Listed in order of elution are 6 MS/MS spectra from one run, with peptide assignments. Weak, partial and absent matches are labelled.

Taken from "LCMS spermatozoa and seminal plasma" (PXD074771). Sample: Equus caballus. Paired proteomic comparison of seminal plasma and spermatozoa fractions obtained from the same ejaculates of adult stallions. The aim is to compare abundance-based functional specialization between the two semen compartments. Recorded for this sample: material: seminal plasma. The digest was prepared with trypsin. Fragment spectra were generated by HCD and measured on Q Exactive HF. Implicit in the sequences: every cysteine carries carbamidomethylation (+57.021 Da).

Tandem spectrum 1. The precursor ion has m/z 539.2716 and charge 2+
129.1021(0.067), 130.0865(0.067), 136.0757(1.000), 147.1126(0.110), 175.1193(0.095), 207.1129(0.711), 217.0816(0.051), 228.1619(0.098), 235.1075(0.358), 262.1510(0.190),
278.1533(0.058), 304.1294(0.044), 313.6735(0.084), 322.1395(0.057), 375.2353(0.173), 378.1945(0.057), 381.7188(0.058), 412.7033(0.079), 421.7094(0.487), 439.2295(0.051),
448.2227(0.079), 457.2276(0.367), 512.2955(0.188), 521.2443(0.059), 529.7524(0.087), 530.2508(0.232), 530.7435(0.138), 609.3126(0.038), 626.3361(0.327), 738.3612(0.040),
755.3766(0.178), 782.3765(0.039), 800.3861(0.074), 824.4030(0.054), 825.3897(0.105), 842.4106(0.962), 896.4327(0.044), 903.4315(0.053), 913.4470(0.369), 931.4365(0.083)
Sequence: AEDRAVGTMK (strong, 90%)
Monoisotopic mass: 1076.5284 Da
Assignments: 147.1126 [y1 +K], 278.1533 [y2 +M], 381.7188 [y7++], 439.2295 [y8++ +D], 800.3861 [b8], 931.4365 [b9 +M], 129.1021 [y1-H2O], 130.0865 [y1-NH3], 782.3765 [b8-H2O], 903.4315 [a9]
Likely also present: YASENHLSR [z=2] - 175.1193 [y1], 235.1075 [b2], 262.1510 [y2], 322.1395 [b3], 375.2353 [y3], 512.2955 [y4], 626.3361 [y5], 755.3766 [y6], 842.4106 [y7], 913.4470 [y8]

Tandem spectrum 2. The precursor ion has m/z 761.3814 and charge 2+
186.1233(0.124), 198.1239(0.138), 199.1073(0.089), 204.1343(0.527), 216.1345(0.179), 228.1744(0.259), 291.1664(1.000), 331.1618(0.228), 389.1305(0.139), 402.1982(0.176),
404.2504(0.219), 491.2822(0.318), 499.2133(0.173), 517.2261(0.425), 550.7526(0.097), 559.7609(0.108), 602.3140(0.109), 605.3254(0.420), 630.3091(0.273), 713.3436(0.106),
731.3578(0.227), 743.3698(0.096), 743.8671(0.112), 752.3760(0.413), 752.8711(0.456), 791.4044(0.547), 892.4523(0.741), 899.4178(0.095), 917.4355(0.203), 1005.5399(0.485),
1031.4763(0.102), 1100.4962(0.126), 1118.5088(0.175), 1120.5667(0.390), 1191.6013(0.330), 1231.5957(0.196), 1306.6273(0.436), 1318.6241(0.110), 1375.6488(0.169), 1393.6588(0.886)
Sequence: KSDADLTWNSLSGK (very strong, 99%)
Monoisotopic mass: 1520.7471 Da
Assignments: 204.1343 [y2 +GK], 291.1664 [y3 +S], 404.2504 [y4 +L], 491.2822 [y5 +S], 605.3254 [y6 +N], 791.4044 [y7 +W], 892.4523 [y8 +T], 1005.5399 [y9 +L], 1120.5667 [y10 +D], 1191.6013 [y11 +A], 1306.6273 [y12 +D], 1393.6588 [y13 +S], 216.1345 [b2 +KS], 331.1618 [b3 +D], 402.1982 [b4 +A], 517.2261 [b5 +D], 630.3091 [b6 +L], 731.3578 [b7 +T], 917.4355 [b8 +W], 1031.4763 [b9 +N], 1118.5088 [b10 +S], 559.7609 [b10++], 1231.5957 [b11 +L], 1318.6241 [b12 +S], 1375.6488 [b13 +G], 186.1233 [y2-H2O], 198.1239 [b2-H2O], 199.1073 [b2-NH3], 499.2133 [b5-H2O], 713.3436 [b7-H2O], 899.4178 [b8-H2O], 1100.4962 [b10-H2O], 550.7526 [b10-H2O++], 602.3140 [a6], 752.3760 [parent-H2O++], 752.8711 [parent-NH3++], 389.1305 [int(SDAD)]

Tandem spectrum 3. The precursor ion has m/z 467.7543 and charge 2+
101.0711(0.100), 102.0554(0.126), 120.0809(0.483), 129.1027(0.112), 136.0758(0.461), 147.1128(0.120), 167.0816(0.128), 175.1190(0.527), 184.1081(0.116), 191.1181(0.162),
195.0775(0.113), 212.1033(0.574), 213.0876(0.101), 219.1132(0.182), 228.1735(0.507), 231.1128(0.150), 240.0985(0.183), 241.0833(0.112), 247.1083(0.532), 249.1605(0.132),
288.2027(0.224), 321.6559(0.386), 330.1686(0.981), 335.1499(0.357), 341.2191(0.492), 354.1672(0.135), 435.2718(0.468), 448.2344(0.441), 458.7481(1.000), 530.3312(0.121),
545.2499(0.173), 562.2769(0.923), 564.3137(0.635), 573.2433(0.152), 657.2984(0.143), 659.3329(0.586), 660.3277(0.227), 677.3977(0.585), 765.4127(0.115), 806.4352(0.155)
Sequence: QEIEFLR (moderate, 65%) / QELEFLR (very weak, 30%)
I/L variants: identical fragment masses.
Assignments (top candidate): 175.1190 [y1 +R], 288.2027 [y2 +L], 435.2718 [y3 +F], 564.3137 [y4 +E], 677.3977 [y5 +I], 806.4352 [y6 +E], 240.0985 [b2-H2O], 241.0833 [b2-NH3], 354.1672 [b3-NH3], 101.0711 [a1], 458.7481 [parent-H2O++], 102.0554 [E immonium], 120.0809 [F immonium]

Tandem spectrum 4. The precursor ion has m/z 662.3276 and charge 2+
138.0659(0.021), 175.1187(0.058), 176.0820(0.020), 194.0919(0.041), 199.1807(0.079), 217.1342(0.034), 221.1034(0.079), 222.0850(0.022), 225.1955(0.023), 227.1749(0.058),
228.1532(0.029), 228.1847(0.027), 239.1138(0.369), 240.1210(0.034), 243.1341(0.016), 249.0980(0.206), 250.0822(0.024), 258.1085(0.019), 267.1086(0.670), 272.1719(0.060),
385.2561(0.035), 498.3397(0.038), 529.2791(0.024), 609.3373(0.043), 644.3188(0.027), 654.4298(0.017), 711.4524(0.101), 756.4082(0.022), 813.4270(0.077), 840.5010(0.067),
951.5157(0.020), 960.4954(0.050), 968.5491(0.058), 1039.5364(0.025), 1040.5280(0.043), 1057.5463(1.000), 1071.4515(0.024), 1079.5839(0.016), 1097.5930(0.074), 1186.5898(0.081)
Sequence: HEPFGFSTVFR (very strong, 99%)
Monoisotopic mass: 1322.6408 Da
Assignments: 175.1187 [y1 +R], 609.3373 [y5], 756.4082 [y6 +F], 813.4270 [y7 +G], 960.4954 [y8 +F], 1057.5463 [y9 +P], 529.2791 [y9++], 1186.5898 [y10 +E], 267.1086 [b2 +HE], 1039.5364 [y9-H2O], 1040.5280 [y9-NH3], 249.0980 [b2-H2O], 239.1138 [a2]
Likely also present: ILEQEGGVLLPR [z=2] - 227.1749 [b2], 272.1719 [y2], 385.2561 [y3], 498.3397 [y4], 654.4298 [y6], 711.4524 [y7], 840.5010 [y8], 968.5491 [y9], 1097.5930 [y10]

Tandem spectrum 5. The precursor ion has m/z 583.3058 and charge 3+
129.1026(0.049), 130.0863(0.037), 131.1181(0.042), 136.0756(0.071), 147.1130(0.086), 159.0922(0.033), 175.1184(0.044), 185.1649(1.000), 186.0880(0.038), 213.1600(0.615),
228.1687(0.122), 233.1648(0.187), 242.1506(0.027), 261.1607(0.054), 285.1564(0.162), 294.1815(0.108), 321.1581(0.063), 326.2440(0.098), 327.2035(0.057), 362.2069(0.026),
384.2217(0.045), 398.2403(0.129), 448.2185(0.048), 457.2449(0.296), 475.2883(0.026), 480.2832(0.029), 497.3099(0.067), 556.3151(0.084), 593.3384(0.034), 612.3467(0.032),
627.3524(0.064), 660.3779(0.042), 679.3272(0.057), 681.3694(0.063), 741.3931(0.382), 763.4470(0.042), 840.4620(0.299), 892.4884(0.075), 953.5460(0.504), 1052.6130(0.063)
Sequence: FILQDDGSLFHIQSK (strong, 90%)
Monoisotopic mass: 1746.8941 Da
Assignments: 147.1130 [y1 +K], 362.2069 [y3 +QS], 475.2883 [y4 +I], 612.3467 [y5 +H], 261.1607 [b2 +FI], 129.1026 [y1-H2O], 130.0863 [y1-NH3], 679.3272 [y12-NH3++], 233.1648 [a2]
Likely also present: LVLVNAVYFK [z=2] - 213.1600 [b2], 294.1815 [y2], 326.2440 [b3], 457.2449 [y3], 556.3151 [y4], 627.3524 [y5], 741.3931 [y6], 840.4620 [y7], 953.5460 [y8], 1052.6130 [y9]

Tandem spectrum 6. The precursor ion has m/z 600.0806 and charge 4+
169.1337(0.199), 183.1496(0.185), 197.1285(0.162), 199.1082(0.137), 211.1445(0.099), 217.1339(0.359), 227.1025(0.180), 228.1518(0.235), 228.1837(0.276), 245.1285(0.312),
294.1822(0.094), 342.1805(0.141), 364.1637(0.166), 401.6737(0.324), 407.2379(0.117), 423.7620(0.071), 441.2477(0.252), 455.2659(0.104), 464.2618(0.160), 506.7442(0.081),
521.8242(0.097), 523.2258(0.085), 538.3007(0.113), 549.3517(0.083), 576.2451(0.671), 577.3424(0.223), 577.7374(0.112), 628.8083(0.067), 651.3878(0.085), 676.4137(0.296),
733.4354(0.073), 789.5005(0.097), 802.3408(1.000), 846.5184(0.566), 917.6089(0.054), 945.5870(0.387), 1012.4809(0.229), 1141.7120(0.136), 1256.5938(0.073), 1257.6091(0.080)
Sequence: AVVHGIVLGVPVPFPIPEPDGCK (very strong, 99%)
Monoisotopic mass: 2396.2926 Da
Assignments: 364.1637 [y3 +GCK], 576.2451 [y5 +PD], 802.3408 [y7 +PE], 401.6737 [y7++], 1012.4809 [y9 +PI], 506.7442 [y9++], 1256.5938 [y11 +PF], 628.8083 [y11++], 407.2379 [b4], 464.2618 [b5 +G], 577.3424 [b6 +I], 676.4137 [b7 +V], 789.5005 [b8 +L], 846.5184 [b9 +G], 423.7620 [b9++], 945.5870 [b10 +V], 521.8242 [b11++ +P], 1141.7120 [b12 +V], 549.3517 [a6], 169.1337 [int(VP-CO)], 183.1496 [int(PI-CO)], 197.1285 [int(VP)], 199.1082 [int(PE-CO)], 211.1445 [int(PI)], 217.1339 [int(PF-CO)], 227.1025 [int(PE)], 245.1285 [int(PF)], 294.1822 [int(PVP)], 342.1805 [int(PFP)], 441.2477 [int(PVPF)], 455.2659 [int(PFPI)], 538.3007 [int(PVPFP)], 651.3878 [int(PVPFPI)]